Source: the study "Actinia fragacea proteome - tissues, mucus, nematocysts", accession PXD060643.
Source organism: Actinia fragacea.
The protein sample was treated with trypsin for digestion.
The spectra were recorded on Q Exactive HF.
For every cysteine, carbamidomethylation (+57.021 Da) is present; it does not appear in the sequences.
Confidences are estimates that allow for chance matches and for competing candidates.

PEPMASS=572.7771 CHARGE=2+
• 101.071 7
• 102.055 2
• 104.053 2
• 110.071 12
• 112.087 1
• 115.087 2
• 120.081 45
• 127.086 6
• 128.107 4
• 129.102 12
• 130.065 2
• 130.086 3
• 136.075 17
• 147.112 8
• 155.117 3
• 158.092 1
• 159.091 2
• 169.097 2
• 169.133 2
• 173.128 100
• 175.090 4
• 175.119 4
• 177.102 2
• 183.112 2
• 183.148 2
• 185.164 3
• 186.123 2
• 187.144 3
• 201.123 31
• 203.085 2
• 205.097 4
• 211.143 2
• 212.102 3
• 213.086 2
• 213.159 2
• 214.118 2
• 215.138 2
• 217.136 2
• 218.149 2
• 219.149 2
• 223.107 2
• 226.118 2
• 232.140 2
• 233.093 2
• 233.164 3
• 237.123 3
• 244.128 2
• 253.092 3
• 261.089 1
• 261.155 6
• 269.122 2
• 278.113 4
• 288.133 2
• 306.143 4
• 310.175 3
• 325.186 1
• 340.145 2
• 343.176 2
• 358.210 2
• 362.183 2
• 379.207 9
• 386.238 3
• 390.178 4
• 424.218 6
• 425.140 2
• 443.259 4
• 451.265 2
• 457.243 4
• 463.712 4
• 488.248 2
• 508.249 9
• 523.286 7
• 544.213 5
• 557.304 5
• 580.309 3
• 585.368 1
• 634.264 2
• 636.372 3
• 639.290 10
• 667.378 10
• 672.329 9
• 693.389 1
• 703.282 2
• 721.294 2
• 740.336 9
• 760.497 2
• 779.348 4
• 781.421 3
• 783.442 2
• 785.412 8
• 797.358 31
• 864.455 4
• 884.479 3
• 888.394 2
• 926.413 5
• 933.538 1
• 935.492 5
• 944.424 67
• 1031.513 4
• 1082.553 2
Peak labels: y1+ +R (175.119), y2+ +G (232.140), y3+ +F (379.207), y4+ +E (508.249), y5+ +M (639.290), y6+ +T (740.336), y7+ +G (797.358), y8+ +F (944.424), b2+ +TV (201.123), y1-NH3+ (158.092), y3-NH3+ (362.183), y7-H2O+ (779.348), y7-H2O++ (390.178), y8-H2O+ (926.413), y8-H2O++ (463.712), b2-H2O+ (183.112), b5-H2O+ (488.248), a2+ (173.128), int(FG-CO) (177.102), int(FG) (205.097), int(TM) (233.093), int(ME) (261.089), int(FGT-H2O) (288.133), int(FGT) (306.143), immonium E (102.055), immonium M (104.053), immonium R-NH3 (112.087), immonium F (120.081)
Match: TVFGTMEFGR
Probability: 99%
Next best: none found
Mass error: +1.2 ppm; Intensity explained: 58%; Cleavages seen: 8 of 9; Protein match: Aflatoxin B1 aldehyde reductase member 2-like (LOC116305747, A0A6P8J1B3); Protein positions: 3-12; Neutral mass: 1143.540 Da; Order not fixed by the main ion series: T1-V2
Likely also present: AMGPNYSIVLDNGPAAK (3+, m/z 573.29): y1+ (147.112), b2+ (203.085), y2+ (218.149), y4+ (386.238), y5+ (443.259), y6+ (557.304), b6+ (634.264), y7+ (672.329), b7+ (721.294), y8+ (785.412), y9+ (884.479)